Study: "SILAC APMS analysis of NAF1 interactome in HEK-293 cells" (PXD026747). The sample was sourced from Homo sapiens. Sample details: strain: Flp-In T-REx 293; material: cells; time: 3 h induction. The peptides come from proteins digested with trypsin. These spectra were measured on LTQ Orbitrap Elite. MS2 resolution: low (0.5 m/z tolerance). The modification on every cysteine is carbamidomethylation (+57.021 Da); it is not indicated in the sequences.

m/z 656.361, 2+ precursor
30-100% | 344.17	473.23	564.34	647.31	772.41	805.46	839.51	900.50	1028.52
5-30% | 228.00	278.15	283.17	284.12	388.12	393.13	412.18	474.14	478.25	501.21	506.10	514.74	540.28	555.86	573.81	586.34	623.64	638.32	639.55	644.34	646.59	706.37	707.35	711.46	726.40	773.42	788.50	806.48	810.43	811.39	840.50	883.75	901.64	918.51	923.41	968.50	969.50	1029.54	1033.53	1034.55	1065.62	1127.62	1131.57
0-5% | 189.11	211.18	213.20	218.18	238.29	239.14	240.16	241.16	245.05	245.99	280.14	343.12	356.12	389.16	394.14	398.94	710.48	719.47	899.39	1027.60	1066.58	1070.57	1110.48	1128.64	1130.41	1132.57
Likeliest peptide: AIVQQWLEYR[Label:13C(6)] (confidence 0.99)
Modifications: a heavy SILAC label on R10
Formula: C55[13C]6H92N16O16
Cleavages seen: 8 of 9
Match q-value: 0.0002
Source protein: Eukaryotic translation elongation factor 1 epsilon-1 (EEF1E1, O43324)
Protein's organism: Homo sapiens
Observed mass: 1310.707 Da
Identified fragments:
ion	m/z
y2	344.17
b4	412.18
y3	473.23
y3 13C	474.14
y7(2+)	514.74
b5	540.28
y8(2+)	564.34
y4	586.34
precursor-H2O(2+)	647.31
b6	726.40
y5	772.41
y5 13C	773.42
b7	839.51
b7 13C	840.50
y6	900.50
y6 13C	901.64
b8	968.50
b8 13C	969.50
y7	1028.52
y7 13C	1029.54
y8-NH3	1110.48
y8	1127.62
y8 13C	1128.64
b9	1131.57
b9 13C	1132.57